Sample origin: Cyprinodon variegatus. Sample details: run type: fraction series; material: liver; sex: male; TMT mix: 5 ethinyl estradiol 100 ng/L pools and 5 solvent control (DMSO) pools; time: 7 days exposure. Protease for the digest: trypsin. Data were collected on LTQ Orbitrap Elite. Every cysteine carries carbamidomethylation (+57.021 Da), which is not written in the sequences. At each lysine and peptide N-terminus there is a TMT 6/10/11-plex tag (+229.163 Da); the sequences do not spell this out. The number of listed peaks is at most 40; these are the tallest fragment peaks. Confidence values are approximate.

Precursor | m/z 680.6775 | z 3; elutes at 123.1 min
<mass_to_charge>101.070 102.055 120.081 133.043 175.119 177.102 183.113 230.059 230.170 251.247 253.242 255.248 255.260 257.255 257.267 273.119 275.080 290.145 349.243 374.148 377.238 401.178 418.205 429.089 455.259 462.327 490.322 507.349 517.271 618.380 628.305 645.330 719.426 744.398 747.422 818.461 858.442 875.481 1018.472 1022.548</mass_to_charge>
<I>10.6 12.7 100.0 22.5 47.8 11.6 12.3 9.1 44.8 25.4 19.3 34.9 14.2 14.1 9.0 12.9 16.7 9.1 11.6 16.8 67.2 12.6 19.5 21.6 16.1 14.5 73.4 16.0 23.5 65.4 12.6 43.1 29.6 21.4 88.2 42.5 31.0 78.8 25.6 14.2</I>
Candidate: FIQEAGFCNVQVQDR
Confidence: 0.99
Calculated monoisotopic mass: 2039.0097 Da | Error: +0.5 ppm | Backbone bonds with an ion: 14 of 14 | Observed mass: 2039.011 Da
Marked peaks: immonium F 120.081, b4 747.422, b6 875.481, b2 490.322, b1 377.238, b3 618.380, y1 175.119, intact tag 230.170, y5 645.330, b5 818.461, y7 858.442, a4 719.426, y8 1018.472, y4 517.271, immonium C(cam) 133.043, y6 744.398, y3 418.205, int CNV 374.148, int CN 275.080, int VQVQ 455.259, a2 462.327, b7 1022.548, y2-NH3 273.119, immonium E 102.055, y3-NH3 401.178, y5-NH3 628.305, a1 349.243, immonium Q 101.070, y2 290.145